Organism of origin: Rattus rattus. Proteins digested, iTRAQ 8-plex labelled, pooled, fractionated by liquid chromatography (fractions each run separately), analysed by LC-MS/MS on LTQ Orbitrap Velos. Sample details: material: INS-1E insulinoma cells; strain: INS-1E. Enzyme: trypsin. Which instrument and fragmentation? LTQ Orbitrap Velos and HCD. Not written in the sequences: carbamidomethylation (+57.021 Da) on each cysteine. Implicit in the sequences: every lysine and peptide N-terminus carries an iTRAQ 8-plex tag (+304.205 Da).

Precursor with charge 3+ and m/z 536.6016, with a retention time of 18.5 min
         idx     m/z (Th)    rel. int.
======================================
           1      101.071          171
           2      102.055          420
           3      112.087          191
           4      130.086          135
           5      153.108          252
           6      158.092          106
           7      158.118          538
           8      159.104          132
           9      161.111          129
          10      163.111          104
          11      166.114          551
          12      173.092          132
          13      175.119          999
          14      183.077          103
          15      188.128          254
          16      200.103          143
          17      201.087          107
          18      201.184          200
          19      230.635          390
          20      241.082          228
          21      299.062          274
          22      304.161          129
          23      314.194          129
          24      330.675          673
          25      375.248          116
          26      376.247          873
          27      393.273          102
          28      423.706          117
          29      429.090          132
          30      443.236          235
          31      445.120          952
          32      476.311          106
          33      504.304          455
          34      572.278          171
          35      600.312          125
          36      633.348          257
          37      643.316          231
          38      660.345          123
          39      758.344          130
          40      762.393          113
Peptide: AQEEADAEERR (confidence 0.99)
PTMs: only the fixed ones | Calculated monoisotopic mass: 1606.7854 Da | Share of listed intensity explained: 63% | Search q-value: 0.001 | Protein match: Neurosecretory protein VGF (Vgf, P20156) | Precursor neutral mass: 1606.783 Da
Explained peaks: y1 175.12, b1 376.25, y5^2 330.68, y2^2 166.11, b2 504.30, Imm-E 102.06, y3^2 230.64, b3 633.35, y3-NH3 443.24, y5-NH3 643.32, Imm-R-NH3 112.09, y4-NH3 572.28, Imm-Q 101.07, int(EA-CO) 173.09, y6-NH3 758.34, y2-NH3 314.19, y5 660.35, y7^2 423.71, b4 762.39, int(EA) 201.09, a2 476.31, y1-NH3 158.09, int(EA-H2O) 183.08